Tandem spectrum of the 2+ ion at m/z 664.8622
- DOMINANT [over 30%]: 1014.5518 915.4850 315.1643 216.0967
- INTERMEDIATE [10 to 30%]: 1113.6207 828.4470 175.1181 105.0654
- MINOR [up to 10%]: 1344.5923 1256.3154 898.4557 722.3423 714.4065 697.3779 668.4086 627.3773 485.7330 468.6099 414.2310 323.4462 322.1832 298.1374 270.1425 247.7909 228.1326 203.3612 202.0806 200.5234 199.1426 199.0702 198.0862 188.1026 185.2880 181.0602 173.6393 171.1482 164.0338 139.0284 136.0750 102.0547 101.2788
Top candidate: SQVVSNSPEIIR
Certainty: 0.99
Elemental formula: C56H97N17O20 | Error: +0.2 ppm | Explained intensity: 86% | Bond coverage: 7 of 11 | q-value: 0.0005 | From protein: Acetyl-CoA hydrolase (DASC09_011680, A0AAV5QG76) | Residues: 347-358 | Residues whose order the peaks leave open: S1-Q2, P8-I11
Fragment matches: 102.0547 -> imm. E; 171.1482 -> internal-VV-CO; 175.1181 -> y1; 188.1026 -> a2; 198.0862 -> b2-H2O; 199.0702 -> b2-NH3; 199.1426 -> internal-VV; 202.0806 -> internal-SN; 216.0967 -> b2; 228.1326 -> internal-QV; 298.1374 -> b3-NH3; 315.1643 -> b3; 414.2310 -> b4; 627.3773 -> y5; 697.3779 -> y6-NH3; 714.4065 -> y6; 828.4470 -> y7; 898.4557 -> y8-NH3; 915.4850 -> y8; 1014.5518 -> y9; 1113.6207 -> y10

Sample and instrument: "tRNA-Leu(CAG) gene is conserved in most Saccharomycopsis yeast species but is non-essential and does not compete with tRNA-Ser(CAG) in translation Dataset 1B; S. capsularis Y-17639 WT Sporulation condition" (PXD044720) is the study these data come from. The analysed material came from Saccharomycopsis capsularis. Enzyme used for proteolysis: trypsin. Instrument: Q Exactive. Peaks come from MaxQuant's processed lists, in which most multiply charged fragments are given as 1+.